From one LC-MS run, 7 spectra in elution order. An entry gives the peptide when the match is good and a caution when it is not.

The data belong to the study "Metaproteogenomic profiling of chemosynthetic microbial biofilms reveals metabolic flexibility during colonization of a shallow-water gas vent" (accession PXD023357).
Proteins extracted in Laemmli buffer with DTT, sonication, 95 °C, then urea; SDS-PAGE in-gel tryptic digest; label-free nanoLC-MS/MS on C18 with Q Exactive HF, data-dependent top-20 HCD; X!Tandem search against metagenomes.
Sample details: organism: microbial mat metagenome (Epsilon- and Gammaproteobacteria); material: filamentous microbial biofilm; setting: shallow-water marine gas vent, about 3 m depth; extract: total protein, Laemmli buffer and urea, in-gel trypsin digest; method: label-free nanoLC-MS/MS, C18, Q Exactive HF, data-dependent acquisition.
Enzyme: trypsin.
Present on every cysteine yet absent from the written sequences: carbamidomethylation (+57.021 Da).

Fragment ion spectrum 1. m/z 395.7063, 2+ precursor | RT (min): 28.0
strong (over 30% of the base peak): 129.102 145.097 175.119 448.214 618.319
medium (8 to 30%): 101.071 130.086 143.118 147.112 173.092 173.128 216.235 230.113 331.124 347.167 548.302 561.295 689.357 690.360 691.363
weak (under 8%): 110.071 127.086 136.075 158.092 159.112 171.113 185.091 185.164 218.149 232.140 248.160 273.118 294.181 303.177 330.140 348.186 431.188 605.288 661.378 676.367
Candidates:
1. TAGITGDR (prob. 99%)
Calculated monoisotopic mass: 789.3981 Da
Precursor error: -0.0 ppm
Neutral mass: 789.398 Da
Order taken from the database: G6-D7
Peaks accounted for:
m/z 143.118: internal GI-CO
m/z 145.097: a2
m/z 158.092: y1-NH3
m/z 171.113: internal GI
m/z 173.092: b2
m/z 175.119: y1
m/z 230.113: b3
m/z 273.118: y2-NH3
m/z 330.140: y3-NH3
m/z 347.167: y3
m/z 431.188: y4-NH3
m/z 448.214: y4
m/z 561.295: y5
m/z 618.319: y6
m/z 689.357: y7

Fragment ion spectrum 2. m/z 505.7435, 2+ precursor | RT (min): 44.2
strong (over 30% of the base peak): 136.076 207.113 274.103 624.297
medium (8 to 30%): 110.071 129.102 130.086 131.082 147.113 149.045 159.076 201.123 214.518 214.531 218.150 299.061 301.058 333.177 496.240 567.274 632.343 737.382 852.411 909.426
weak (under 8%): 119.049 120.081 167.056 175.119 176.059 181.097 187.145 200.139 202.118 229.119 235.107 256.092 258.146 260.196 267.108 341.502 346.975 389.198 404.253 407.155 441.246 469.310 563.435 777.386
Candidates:
1. TGDLGAYDAK (prob. 99%)
Calculated monoisotopic mass: 1009.4716 Da
Precursor error: +0.8 ppm
Neutral mass: 1009.472 Da
Order taken from the database: none
Peaks accounted for:
m/z 129.102: y1-H2O
m/z 130.086: y1-NH3
m/z 131.082: a2
m/z 136.076: immonium Y
m/z 147.113: y1
m/z 159.076: b2
m/z 200.139: y2-H2O
m/z 201.123: y2-NH3
m/z 207.113: internal AY-CO
m/z 218.150: y2
m/z 229.119: internal DL
m/z 235.107: internal AY
m/z 256.092: b3-H2O
m/z 274.103: b3
m/z 333.177: y3
m/z 407.155: internal GAYD
m/z 496.240: y4
m/z 567.274: y5
m/z 624.297: y6
m/z 737.382: y7
m/z 852.411: y8
m/z 909.426: y9

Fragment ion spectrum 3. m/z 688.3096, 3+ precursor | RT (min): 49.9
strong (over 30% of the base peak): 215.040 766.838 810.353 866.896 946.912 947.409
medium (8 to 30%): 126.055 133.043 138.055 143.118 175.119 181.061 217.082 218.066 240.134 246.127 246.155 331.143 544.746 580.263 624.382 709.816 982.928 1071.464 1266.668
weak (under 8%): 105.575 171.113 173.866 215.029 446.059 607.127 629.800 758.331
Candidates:
1. VACISNCVAPCNRGEEAR (prob. 99%)
Calculated monoisotopic mass: 2061.9143 Da
Precursor error: -3.5 ppm
Neutral mass: 2061.907 Da
Order taken from the database: V1-A2, P10-E16
Peaks accounted for:
m/z 133.043: immonium C(cam)
m/z 143.118: a2
m/z 171.113: b2
m/z 175.119: y1
m/z 246.155: y2
m/z 331.143: b3
m/z 544.746: y9²⁺
m/z 580.263: y10²⁺
m/z 629.800: y11²⁺
m/z 709.816: y12²⁺
m/z 758.331: y13-NH3²⁺
m/z 766.838: y13²⁺
m/z 810.353: y14²⁺
m/z 866.896: y15²⁺
m/z 946.912: y16²⁺
m/z 947.409: y16²⁺ M+1
m/z 1071.464: y9-NH3

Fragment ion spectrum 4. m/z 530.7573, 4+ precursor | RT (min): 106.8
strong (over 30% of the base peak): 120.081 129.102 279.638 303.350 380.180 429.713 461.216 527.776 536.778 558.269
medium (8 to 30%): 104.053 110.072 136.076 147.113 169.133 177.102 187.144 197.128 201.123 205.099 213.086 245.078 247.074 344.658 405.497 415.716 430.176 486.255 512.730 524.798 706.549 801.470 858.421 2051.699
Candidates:
1. HGLNHEAVITMMDLPPGCK (prob. 90%)
Calculated monoisotopic mass: 2119.0013 Da
Precursor error: -0.6 ppm
Neutral mass: 2119.000 Da
Order taken from the database: H1-E6, M11-L14, P16-C18
Peaks accounted for:
m/z 104.053: immonium M
m/z 110.072: immonium H
m/z 129.102: y1-H2O
m/z 147.113: y1
m/z 247.074: internal MD
m/z 279.638: y5²⁺
m/z 344.658: b6²⁺
m/z 380.180: b7²⁺
m/z 429.713: b8²⁺
m/z 461.216: y4
m/z 486.255: b9²⁺
m/z 527.776: b10-H2O²⁺
m/z 536.778: b10²⁺
m/z 558.269: y5
m/z 858.421: b8

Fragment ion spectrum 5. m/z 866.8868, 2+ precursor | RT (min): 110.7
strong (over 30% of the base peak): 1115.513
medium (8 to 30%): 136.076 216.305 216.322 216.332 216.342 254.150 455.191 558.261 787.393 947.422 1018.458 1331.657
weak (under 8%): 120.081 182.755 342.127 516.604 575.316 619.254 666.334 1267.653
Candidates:
1. YSFGYPACPDLEASR (prob. 90%)
Calculated monoisotopic mass: 1731.7563 Da
Precursor error: +1.6 ppm
Neutral mass: 1731.759 Da
Order taken from the database: Y1-G4, P9-D10, L11-R15
Peaks accounted for:
m/z 120.081: immonium F
m/z 136.076: immonium Y
m/z 455.191: b4
m/z 558.261: y10²⁺
m/z 575.316: y5
m/z 787.393: y7
m/z 947.422: y8
m/z 1018.458: y9
m/z 1115.513: y10

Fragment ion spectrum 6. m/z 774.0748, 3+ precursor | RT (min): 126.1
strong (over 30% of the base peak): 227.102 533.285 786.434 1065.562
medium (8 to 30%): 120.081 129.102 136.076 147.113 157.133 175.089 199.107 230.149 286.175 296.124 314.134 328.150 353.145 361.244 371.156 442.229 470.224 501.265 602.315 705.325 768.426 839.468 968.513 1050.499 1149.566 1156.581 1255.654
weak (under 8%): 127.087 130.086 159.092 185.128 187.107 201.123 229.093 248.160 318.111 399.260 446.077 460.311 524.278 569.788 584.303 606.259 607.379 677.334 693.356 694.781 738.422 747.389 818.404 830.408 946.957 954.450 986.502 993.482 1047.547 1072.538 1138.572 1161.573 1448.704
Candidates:
1. ALTKGESVPESGVPETMFVLTK (prob. 50%)
2. AITKGESVPESGVPETMFVLTK (prob. 50%)
Neutral mass: 2319.203 Da
Peaks accounted for (top candidate):
m/z 120.081: immonium F
m/z 129.102: y1-H2O
m/z 130.086: y1-NH3
m/z 147.113: y1
m/z 157.133: a2
m/z 185.128: b2
m/z 199.107: internal PE-CO
m/z 227.102: internal PE
m/z 230.149: y2-H2O
m/z 248.160: y2
m/z 286.175: b3
m/z 296.124: internal PES-H2O
m/z 314.134: internal PES
m/z 328.150: internal PET
m/z 361.244: y3
m/z 371.156: internal PESG
m/z 460.311: y4
m/z 470.224: internal PESGV
m/z 524.278: y9-H2O²⁺
m/z 533.285: y9²⁺
m/z 569.788: b12-H2O²⁺
m/z 606.259: internal PETMF
m/z 607.379: y5
m/z 705.325: internal PETMFV
m/z 738.422: y6
m/z 768.426: b8-H2O
m/z 786.434: b8
m/z 839.468: y7
m/z 968.513: y8
m/z 1047.547: y9-H2O
m/z 1065.562: y9
m/z 1138.572: b12-H2O
m/z 1156.581: b12
m/z 1255.654: b13
Likely also present: SVVIVGGGWGGLTM[Oxidation]AK (2+), giving b2 187.107, b4 399.260, y7 693.356, y10 993.482, y11 1050.499, y12 1149.566

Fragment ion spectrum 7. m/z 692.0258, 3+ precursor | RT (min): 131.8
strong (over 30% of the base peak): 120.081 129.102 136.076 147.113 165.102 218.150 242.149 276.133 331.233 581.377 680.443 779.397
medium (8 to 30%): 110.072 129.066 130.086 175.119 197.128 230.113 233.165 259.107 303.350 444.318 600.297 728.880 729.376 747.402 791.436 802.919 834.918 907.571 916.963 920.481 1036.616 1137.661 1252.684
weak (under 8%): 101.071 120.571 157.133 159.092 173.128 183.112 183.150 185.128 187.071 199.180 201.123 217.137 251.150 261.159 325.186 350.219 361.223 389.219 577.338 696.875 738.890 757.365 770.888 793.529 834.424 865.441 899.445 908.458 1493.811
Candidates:
1. GAIFQTGM[Oxidation]DTENIVHLIAK (prob. 99%)
Calculated monoisotopic mass: 2073.0565 Da
Precursor error: -0.4 ppm
Neutral mass: 2073.056 Da
Order taken from the database: G1-A2, G7-M8
Peaks accounted for:
m/z 101.071: a2
m/z 110.072: immonium H
m/z 120.081: immonium F
m/z 129.066: b2
m/z 129.102: y1-H2O
m/z 130.086: y1-NH3
m/z 147.113: y1
m/z 157.133: internal AI-CO
m/z 185.128: internal AI
m/z 201.123: y2-NH3
m/z 218.150: y2
m/z 230.113: internal QT
m/z 233.165: internal IF-CO
m/z 242.149: b3
m/z 251.150: internal HL
m/z 261.159: internal IF
m/z 276.133: internal FQ
m/z 331.233: y3
m/z 350.219: internal IVH
m/z 361.223: a4
m/z 389.219: b4
m/z 444.318: y4
m/z 581.377: y5
m/z 680.443: y6
m/z 696.875: y13-CH4SO²⁺
m/z 728.880: y13²⁺
m/z 729.376: y13²⁺ M+1
m/z 747.402: y14-CH4SO²⁺
m/z 770.888: y14-NH3²⁺
m/z 779.397: y14²⁺
m/z 793.529: y7
m/z 834.424: y15-H2O²⁺
m/z 834.918: y15-NH3²⁺
m/z 907.571: y8
m/z 908.458: y16-NH3²⁺
m/z 916.963: y16²⁺
m/z 1036.616: y9
m/z 1137.661: y10
m/z 1252.684: y11